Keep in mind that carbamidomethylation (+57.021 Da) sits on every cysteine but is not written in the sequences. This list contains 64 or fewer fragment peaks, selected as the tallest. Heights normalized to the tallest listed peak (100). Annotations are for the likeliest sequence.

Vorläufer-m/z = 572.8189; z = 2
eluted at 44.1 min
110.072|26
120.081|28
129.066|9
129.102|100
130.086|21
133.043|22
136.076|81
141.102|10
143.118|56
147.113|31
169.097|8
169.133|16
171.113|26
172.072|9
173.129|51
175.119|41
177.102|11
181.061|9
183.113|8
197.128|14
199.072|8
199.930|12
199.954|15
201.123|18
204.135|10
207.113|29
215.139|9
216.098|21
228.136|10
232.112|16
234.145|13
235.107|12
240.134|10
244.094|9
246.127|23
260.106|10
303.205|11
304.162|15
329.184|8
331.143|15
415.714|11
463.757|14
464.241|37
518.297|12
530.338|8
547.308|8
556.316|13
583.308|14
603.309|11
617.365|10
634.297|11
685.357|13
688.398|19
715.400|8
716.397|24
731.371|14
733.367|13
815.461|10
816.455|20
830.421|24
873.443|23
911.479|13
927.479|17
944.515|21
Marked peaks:
- y1, 175.119
- y4, 518.297
- y5, 617.365
- y6, 688.398
- y7, 816.455
- y8, 944.515
- b2, 201.123
- b3, 329.184
- y8-NH3, 927.479
- y8-H2O²⁺, 463.757
- y8-NH3²⁺, 464.241
- b2-H2O, 183.113
- a2, 173.129
Proposed peptides:
1. TVQQAVETIR - 0.99
Modified residues: none
Chemical formula: C48H85N15O17
Monoisotopic mass: 1143.6248 Da
Bond coverage: 6 of 9
From protein: Puromycin-sensitive aminopeptidase (GEV33_005178, A0A8J6LM15)
Stretches of unproven order: T1-V2, E7-I9

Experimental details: Derived from Tenebrio molitor. The study profiles the proteomes of adult yellow mealworm gonads to follow reproductive ageing. Ovaries and testes were taken from one eclosion cohort at 1, 20 and 50 days after eclosion: newly emerged adults, peak oviposition and post-peak. Recorded for this sample: material: ovary; time: 1 days post-eclosion. Proteins were proteolysed with trypsin. Run on Q Exactive HF, fragmented with HCD.